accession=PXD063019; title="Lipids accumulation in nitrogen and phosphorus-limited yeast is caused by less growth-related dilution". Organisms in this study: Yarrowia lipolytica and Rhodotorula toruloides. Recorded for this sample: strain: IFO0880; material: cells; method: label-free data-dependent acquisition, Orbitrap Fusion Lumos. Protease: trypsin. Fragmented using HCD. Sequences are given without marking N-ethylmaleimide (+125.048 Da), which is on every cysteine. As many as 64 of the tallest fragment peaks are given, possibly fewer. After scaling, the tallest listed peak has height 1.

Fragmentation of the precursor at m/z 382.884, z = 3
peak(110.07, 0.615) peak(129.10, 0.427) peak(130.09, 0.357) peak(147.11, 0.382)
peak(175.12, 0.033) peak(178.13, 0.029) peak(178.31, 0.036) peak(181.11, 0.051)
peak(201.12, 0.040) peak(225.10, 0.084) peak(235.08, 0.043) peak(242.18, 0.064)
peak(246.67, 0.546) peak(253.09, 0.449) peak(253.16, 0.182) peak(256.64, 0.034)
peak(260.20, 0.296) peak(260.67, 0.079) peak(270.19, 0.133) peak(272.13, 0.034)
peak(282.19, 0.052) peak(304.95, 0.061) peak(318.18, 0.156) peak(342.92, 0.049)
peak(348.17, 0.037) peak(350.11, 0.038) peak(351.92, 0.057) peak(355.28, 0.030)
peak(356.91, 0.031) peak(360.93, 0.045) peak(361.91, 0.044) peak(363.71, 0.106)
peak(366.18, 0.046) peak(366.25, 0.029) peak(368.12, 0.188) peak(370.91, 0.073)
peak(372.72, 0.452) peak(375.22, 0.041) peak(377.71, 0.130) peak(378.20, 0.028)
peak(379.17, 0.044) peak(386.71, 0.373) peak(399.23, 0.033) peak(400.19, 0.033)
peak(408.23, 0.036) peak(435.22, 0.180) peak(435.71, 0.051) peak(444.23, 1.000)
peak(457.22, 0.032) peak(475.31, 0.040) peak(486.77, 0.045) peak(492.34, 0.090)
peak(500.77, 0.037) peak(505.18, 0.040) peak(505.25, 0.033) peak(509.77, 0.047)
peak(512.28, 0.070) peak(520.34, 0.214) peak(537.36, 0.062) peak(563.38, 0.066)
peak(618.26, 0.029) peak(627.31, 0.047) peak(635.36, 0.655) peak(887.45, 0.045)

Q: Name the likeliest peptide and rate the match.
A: IRLHDHDLK (99%)

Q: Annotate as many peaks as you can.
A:
* 147.11 = y1
* 260.20 = y2
* 375.22 = y3
* 512.28 = y4
* 256.64 = y4²⁺
* 627.31 = y5
* 270.19 = b2
* 520.34 = b4
* 260.67 = b4²⁺
* 635.36 = b5
* 318.18 = b5²⁺
* 386.71 = b6²⁺
* 887.45 = b7
* 444.23 = b7²⁺
* 500.77 = b8²⁺
* 129.10 = y1-H2O
* 130.09 = y1-NH3
* 242.18 = y2-H2O
* 253.16 = b2-NH3
* 366.25 = b3-NH3
* 377.71 = b6-H2O²⁺
* 378.20 = b6-NH3²⁺
* 435.22 = b7-H2O²⁺
* 435.71 = b7-NH3²⁺
* 355.28 = a3
* 492.34 = a4
* 225.10 = int(HD-CO)
* 253.09 = int(HD)
* 366.18 = int(LHD)
* 368.12 = int(DHD)
* 505.18 = int(HDHD)
* 110.07 = immonium H

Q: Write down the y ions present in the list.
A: y1, y2, y3, y4 and y5.

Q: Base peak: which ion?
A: At m/z 444.23: b7²⁺, corresponding to the first 7 residues (IRLHDHD), charge 2+.

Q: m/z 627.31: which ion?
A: m/z 627.31: y5, the last 5 residues (DHDLK), charge 1+.